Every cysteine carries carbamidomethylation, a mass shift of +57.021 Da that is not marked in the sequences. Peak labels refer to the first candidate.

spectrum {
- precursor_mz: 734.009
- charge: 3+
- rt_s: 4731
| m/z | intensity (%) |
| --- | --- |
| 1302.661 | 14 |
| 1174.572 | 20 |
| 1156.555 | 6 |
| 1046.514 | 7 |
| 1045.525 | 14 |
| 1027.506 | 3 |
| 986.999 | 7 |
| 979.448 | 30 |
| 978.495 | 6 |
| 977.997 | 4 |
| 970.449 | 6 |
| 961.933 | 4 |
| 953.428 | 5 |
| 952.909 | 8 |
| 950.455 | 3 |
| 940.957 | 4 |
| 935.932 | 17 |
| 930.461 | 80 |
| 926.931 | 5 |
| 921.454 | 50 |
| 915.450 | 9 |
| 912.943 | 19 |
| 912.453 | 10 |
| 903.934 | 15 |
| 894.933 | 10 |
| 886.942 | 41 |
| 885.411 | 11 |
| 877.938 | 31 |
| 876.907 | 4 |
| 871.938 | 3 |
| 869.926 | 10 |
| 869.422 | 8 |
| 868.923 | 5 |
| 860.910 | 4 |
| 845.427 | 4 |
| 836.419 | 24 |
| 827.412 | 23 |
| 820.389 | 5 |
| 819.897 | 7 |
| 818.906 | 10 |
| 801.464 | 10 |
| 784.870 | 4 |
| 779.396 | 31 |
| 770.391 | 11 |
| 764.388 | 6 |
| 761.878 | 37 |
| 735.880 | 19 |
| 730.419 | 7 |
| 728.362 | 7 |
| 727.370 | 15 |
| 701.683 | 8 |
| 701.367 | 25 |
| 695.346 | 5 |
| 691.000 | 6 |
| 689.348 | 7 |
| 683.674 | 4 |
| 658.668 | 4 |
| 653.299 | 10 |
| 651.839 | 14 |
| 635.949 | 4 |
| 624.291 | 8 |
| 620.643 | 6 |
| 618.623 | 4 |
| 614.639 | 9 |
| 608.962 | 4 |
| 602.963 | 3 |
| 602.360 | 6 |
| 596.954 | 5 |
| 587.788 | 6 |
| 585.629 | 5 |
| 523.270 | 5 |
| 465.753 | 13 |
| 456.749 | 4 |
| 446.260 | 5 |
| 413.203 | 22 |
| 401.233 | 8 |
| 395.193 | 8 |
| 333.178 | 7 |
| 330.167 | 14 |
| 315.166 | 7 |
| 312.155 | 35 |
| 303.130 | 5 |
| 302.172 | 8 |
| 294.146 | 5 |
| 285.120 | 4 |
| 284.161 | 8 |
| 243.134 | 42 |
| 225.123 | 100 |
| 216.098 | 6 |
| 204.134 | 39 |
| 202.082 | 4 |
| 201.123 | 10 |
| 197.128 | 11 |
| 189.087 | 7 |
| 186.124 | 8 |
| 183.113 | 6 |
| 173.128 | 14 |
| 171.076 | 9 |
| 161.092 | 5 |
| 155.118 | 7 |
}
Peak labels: 204.134 y2, 333.178 y3, 446.260 y4, 602.360 y5, 730.419 y6, 801.464 y7, 401.233 y7(2+), 465.753 y8(2+), 1045.525 y9, 523.270 y9(2+), 1174.572 y10, 587.788 y10(2+), 1302.661 y11, 651.839 y11(2+), 701.367 y12(2+), 784.870 y13(2+), 885.411 y15(2+), 935.932 y16(2+), 624.291 y16(3+), 979.448 y17(2+), 653.299 y17(3+), 691.000 y18(3+), 243.134 b2, 330.167 b3, 186.124 y2-18, 315.166 y3-18, 456.749 y8-18(2+), 1027.506 y9-18, 1156.555 y10-18, 735.880 y13-98(2+), 779.396 y14-98(2+), 836.419 y15-98(2+), 886.942 y16-98(2+), 926.931 y16-18(2+), 930.461 y17-98(2+), 970.449 y17-18(2+), 986.999 y18-98(2+), 225.123 b2-18, 312.155 b3-18, 413.203 b4-18, 302.172 a3, 161.092 internal-ST-28, 171.076 internal-ST-18, 173.128 internal-LS-28, 183.113 internal-LS-18, 189.087 internal-ST, 201.123 internal-LS, 202.082 internal-NS, 216.098 internal-TN, 285.120 internal-STN-18, 303.130 internal-STN
Putative IDs:
1. [+42.0106]-SLSTNSS[+79.9663]VKEDEAQRIEGK (0.99)
Chemical formula: C86H147N26O39P; Calculated monoisotopic mass: 2199.0056 Da; Share of listed intensity explained: 64%; Backbone bonds with an ion: 16 of 18; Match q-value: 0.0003; Order not fixed by the main ion series: N5-S6, G18-K19

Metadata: The material is from Caenorhabditis elegans. Conditions of this sample: material: whole animals, neuronal proteins labelled by TurboID; genotype: pan-neuronal pkc-1(A160E) gain of function; pan-neuronal TurboID; time: young adult; extract: streptavidin-enriched proteins, phosphopeptides. Peptides were generated by digestion with trypsin. Fragmentation: HCD; instrument: Q Exactive HF.